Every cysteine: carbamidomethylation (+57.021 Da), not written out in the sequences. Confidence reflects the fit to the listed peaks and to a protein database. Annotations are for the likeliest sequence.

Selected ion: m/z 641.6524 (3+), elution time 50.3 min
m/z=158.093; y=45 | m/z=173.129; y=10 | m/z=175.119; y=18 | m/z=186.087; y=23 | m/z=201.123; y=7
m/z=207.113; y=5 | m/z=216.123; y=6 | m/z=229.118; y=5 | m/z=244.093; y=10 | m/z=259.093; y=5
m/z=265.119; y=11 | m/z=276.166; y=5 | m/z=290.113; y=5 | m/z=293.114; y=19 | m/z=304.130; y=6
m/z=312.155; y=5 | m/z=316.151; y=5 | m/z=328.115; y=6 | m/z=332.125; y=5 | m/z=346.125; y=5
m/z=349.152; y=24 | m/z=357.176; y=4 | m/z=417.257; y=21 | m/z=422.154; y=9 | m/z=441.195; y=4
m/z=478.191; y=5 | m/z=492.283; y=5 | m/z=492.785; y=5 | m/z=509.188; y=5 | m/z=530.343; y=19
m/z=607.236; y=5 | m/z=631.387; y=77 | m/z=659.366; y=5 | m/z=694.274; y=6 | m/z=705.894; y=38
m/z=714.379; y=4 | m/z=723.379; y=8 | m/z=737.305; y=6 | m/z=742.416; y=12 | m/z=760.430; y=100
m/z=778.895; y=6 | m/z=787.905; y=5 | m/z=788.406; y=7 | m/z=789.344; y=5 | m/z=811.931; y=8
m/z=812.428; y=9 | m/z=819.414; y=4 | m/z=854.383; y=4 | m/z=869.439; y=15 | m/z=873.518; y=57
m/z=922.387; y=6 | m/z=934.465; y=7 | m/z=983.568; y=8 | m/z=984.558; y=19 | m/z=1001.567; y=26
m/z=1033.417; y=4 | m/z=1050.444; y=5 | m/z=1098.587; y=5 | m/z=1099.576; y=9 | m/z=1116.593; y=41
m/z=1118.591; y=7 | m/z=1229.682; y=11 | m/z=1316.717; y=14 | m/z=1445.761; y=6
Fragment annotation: y1 +R at 175.119; y2 +K[GG] at 417.257; y3 +L at 530.343; y4 +T at 631.387; y5 +E at 760.430; y6 +L at 873.518; y7 +Q at 1001.567; y8 +D at 1116.593; y9 +L at 1229.682; y10 +S at 1316.717; y11 +E at 1445.761; y11(2+) at 723.379; y12(2+) +E at 787.905; y13(2+) +Y at 869.439; b2 +NA at 186.087; b3 +Y at 349.152; b4 +E at 478.191; b5 +E at 607.236; b6 +S at 694.274; b8 +LD at 922.387; b9 +Q at 1050.444; y5-H2O at 742.416; y7-H2O at 983.568; y7-NH3 at 984.558; y7-H2O(2+) at 492.283; y7-NH3(2+) at 492.785; y8-H2O at 1098.587; y8-NH3 at 1099.576; y11-H2O(2+) at 714.379; y12-H2O(2+) at 778.895; b3-NH3 at 332.125; b7-H2O at 789.344; b9-NH3 at 1033.417; a2 at 158.093; internal SL-CO at 173.129; internal SL at 201.123; internal LD at 229.118; internal DQ at 244.093; internal EE at 259.093; internal YE-CO at 265.119; internal YE at 293.114; internal SLD at 316.151; internal EES-H2O at 328.115; internal EES at 346.125; internal LDQ at 357.176; internal YEE at 422.154; internal YEES at 509.188; y12(2+) M+1 at 788.406
Proposed peptide: NAYEESLDQLETLK[GG]R
Confidence: 0.99
Runners-up: none in contention
Calculated mass: 1921.9381 Da; Error: -1.4 ppm; Explained intensity: 85%; Bond coverage: 13 of 14

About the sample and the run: The sample originates from Mus musculus. Digestion enzyme: trypsin. Acquired on Orbitrap Fusion Lumos with HCD.